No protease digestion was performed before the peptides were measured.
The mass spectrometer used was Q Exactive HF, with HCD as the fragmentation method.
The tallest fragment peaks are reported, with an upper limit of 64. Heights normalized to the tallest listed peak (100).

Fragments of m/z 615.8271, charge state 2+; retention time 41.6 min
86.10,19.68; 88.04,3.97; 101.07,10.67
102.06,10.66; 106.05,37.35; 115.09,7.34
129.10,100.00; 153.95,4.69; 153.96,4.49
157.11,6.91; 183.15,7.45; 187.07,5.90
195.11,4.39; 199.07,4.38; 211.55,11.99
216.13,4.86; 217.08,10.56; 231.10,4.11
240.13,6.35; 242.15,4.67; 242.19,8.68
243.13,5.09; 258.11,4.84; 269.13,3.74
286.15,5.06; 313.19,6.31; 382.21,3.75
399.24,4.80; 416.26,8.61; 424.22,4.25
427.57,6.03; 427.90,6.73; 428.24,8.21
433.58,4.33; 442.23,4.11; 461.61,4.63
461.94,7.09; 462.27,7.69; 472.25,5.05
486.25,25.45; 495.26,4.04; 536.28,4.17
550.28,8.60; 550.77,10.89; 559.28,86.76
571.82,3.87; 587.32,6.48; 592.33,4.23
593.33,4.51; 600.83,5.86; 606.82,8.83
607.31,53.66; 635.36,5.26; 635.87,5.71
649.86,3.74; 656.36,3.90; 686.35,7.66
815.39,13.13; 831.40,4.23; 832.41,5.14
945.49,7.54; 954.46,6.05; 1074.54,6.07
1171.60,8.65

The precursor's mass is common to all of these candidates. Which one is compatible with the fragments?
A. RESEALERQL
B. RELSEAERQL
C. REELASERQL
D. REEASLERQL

Answer: B (RELSEAERQL). For the b and y ions, the match counts are 8 for A, 10 for B, 8 for C and 8 for D.

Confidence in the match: 99%
Matched peaks:
mz,ion
416.26,y(3)
832.41,y(7)
945.49,y(8)
1074.54,y(9)
286.15,b(2)
399.24,b(3)
686.35,b(6)
815.39,b(7)
486.25,b(8)^2
550.28,b(9)^2
242.15,y(2)-H2O
243.13,y(2)-NH3
269.13,b(2)-NH3
382.21,b(3)-NH3
954.46,b(8)-NH3
606.82,p-H2O^2
607.31,p-NH3^2
86.10,imm L/I
101.07,imm Q
102.06,imm E